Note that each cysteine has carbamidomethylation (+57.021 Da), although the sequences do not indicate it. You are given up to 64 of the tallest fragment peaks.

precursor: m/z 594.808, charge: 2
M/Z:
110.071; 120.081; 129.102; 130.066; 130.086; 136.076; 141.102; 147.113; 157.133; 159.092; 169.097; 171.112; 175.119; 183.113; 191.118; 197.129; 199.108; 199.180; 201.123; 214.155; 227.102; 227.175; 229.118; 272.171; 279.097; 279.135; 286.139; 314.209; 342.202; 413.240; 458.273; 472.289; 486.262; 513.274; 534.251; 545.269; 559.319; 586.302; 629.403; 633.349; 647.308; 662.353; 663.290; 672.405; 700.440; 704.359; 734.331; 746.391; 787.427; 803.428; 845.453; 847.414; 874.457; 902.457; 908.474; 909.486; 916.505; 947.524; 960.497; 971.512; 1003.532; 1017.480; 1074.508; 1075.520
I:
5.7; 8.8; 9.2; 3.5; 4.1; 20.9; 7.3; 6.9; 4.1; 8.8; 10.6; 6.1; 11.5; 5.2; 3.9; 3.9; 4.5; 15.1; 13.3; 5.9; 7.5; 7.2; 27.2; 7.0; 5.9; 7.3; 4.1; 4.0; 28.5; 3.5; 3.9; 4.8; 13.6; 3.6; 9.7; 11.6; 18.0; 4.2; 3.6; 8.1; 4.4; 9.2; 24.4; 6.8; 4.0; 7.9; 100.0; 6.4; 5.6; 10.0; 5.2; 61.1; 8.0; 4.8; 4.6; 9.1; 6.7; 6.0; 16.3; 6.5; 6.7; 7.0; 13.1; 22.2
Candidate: LDIIAEETER
Estimated probability: 0.99
Elemental formula: C50H85N13O20 | Monoisotopic mass: 1187.6034 Da | Explained intensity: 49% | Backbone bonds with an ion: 7 of 9 | Precursor neutral mass: 1187.601 Da | Order not shown by the fragments: E7-E9
Explained peaks: 175.119: y1, 199.180: int(II-28), 201.123: a2, 227.175: int(II), 229.118: b2, 314.209: a3, 342.202: b3, 413.240: int(DIIA), 534.251: y4, 663.290: y5, 734.331: y6, 847.414: y7, 960.497: y8, 1075.520: y9
Looks chimeric with: FAPAVADEITR (2+), giving 704.359: y6, 803.428: y7, 874.457: y8, 971.512: y9

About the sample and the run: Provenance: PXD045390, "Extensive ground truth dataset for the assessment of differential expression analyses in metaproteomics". Enzyme used for proteolysis: trypsin. Spectra from Orbitrap Exploris 480, fragmentation method HCD.